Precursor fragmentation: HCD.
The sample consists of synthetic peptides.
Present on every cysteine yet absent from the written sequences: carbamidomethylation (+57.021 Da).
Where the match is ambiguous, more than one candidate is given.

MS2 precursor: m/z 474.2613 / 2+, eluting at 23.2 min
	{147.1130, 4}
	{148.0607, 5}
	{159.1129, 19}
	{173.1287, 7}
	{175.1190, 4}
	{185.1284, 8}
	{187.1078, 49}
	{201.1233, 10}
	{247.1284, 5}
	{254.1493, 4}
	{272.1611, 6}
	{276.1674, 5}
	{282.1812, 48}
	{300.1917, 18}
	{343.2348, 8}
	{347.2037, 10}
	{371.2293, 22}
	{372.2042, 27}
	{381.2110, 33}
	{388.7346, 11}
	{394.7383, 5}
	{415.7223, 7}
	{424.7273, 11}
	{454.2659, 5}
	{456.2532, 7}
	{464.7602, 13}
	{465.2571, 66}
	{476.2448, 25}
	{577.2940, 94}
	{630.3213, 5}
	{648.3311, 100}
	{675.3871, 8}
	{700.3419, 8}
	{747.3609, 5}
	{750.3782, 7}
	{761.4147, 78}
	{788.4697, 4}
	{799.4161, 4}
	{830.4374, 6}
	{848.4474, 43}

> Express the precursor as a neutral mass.
Taking the proton mass 1.00728 off the m/z and then multiplying by 2 gives 946.508 Da.

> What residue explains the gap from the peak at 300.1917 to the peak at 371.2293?
The separation is 71.0376, consistent with alanine (A) at residue mass 71.0371.

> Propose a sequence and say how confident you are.
VSLATEATR 99%

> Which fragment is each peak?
[(648.3311, "y6"), (577.2940, "y5"), (761.4147, "y7"), (465.2571, "prec-H2O++"), (187.1078, "b2"), (282.1812, "b3-H2O"), (848.4474, "y8"), (381.2110, "y7++"), (372.2042, "y7-H2O++"), (476.2448, "y4"), (371.2293, "b4"), (159.1129, "a2"), (300.1917, "b3"), (424.7273, "y8++"), (201.1233, "int. SL"), (347.2037, "y3"), (343.2348, "a4"), (185.1284, "int. LA"), (173.1287, "int. SL-CO"), (415.7223, "y8-H2O++"), (830.4374, "y8-H2O"), (272.1611, "int. SLA"), (454.2659, "b5-H2O"), (630.3213, "y6-H2O"), (276.1674, "y2"), (254.1493, "int. SLA-H2O"), (175.1190, "y1")]

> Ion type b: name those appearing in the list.
b2, b3 and b4.

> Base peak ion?
The m/z 648.3311 peak is y6, meaning the last 6 residues (ATEATR), charge 1+.

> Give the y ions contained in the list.
y1, y2, y3, y4, y5, y6, y7 and y8.

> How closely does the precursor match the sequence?
The calculated value is m/z 474.2615, and the resulting error is -0.3 ppm.